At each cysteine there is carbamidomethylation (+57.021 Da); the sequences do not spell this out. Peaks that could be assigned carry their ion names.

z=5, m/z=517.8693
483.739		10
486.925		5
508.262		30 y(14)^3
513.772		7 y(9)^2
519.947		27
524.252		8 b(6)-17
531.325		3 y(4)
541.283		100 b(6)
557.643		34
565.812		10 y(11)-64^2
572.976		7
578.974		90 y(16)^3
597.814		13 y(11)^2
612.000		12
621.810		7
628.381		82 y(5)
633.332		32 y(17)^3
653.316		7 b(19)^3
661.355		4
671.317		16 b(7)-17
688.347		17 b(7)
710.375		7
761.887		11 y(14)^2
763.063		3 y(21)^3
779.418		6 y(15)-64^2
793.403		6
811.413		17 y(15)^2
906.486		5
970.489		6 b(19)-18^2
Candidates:
1) INAGANFYIVGRDPAGM(+15.99)GHPVEKR (good, 90%)
Modified residues: oxidation on M17; Theoretical neutral mass: 2584.2969 Da; Matched intensity: 79%; Order not shown by the fragments: I1-A3, G4-N6, G11-D13, P14-A15, G16-H19, V21-R24

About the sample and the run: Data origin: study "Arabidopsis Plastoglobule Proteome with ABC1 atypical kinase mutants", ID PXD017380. Sample organism: Arabidopsis thaliana. The enzyme used for digestion was trypsin. Note that the instrument was Q Exactive.